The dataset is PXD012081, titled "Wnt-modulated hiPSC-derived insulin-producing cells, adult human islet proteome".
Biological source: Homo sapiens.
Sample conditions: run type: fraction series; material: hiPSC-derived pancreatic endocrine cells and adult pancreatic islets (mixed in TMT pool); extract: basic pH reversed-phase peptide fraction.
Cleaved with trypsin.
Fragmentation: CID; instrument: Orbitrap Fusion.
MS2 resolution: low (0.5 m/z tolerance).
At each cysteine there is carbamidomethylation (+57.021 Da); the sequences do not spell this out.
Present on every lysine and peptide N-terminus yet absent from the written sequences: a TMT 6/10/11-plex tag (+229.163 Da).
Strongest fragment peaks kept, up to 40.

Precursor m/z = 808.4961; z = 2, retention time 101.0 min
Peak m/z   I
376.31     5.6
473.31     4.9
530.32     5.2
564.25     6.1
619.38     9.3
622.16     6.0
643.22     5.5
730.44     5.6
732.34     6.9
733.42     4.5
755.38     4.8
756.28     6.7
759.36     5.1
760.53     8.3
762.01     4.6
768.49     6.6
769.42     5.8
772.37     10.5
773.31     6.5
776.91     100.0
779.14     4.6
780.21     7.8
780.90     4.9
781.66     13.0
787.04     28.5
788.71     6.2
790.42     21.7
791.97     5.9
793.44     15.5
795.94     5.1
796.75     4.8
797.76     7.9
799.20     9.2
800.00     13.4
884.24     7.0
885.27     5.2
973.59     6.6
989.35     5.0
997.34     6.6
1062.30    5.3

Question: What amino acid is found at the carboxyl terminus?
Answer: Lysine, symbol K.

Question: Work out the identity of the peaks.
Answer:
y1 +K	376.31
y4 +SVG	619.38
y5 +I	732.34
y7 +LQ	973.59
b3 +NGE	530.32
b4 +I	643.22
b5 +L	756.28
b6 +Q	884.24
b7 +I	997.34
parent-H2O++	799.20

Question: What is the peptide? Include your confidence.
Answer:
1) NGEILQISVGK: near certain, 99%

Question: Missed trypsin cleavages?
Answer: No missed cleavages.

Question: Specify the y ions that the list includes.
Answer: y1, y4, y5 and y7.